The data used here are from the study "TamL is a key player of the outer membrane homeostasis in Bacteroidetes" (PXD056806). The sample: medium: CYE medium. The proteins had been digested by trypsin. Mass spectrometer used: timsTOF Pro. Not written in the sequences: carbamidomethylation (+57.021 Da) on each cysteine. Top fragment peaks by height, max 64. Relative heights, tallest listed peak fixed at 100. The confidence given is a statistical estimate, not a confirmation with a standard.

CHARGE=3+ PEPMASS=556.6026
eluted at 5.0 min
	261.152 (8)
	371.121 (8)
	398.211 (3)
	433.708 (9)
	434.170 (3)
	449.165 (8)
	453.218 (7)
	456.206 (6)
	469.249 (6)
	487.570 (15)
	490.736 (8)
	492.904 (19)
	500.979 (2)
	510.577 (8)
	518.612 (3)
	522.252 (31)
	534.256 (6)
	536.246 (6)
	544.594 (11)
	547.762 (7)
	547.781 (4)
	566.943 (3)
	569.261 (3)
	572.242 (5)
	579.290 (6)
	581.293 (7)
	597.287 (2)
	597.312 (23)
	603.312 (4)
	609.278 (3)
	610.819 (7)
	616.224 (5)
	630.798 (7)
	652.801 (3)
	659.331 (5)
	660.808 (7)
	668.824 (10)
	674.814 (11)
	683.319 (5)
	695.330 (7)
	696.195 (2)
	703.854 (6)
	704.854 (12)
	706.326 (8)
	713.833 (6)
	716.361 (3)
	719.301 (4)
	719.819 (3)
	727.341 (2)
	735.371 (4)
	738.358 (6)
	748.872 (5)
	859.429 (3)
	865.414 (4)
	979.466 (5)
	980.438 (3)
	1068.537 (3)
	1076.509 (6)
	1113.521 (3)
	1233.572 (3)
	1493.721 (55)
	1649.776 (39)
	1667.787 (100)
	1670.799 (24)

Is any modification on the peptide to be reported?
No modifications to list.

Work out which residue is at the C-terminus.
K (lysine).

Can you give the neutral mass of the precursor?
It comes to 1666.786 Da, via (m/z − 1.00728) × 3.

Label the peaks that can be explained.
y2 261.152 | y3 398.211 | y4 469.249 | y5 597.312 | y7 865.414 | y8 979.466 | y10 2+ 610.819 | y12 2+ 703.854 | y13 1493.721 | b10 2+ 536.246 | y11-H2O 2+ 659.331 | y13-H2O 2+ 738.358 | b13-H2O 2+ 695.330 | precursor 1667.787

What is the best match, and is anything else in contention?
SSSADKINMHQAHNK
Probability correct: 0.99

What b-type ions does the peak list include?
b10.

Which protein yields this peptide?
Multicopper oxidase, type 3 (Fjoh_3078, A5FFC4), residues 95 to 109.

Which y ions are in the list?
y2, y3, y4, y5, y7, y8, y10, y12 and y13.

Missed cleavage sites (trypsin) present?
The missed-cleavage count is 1, with no cut after K6.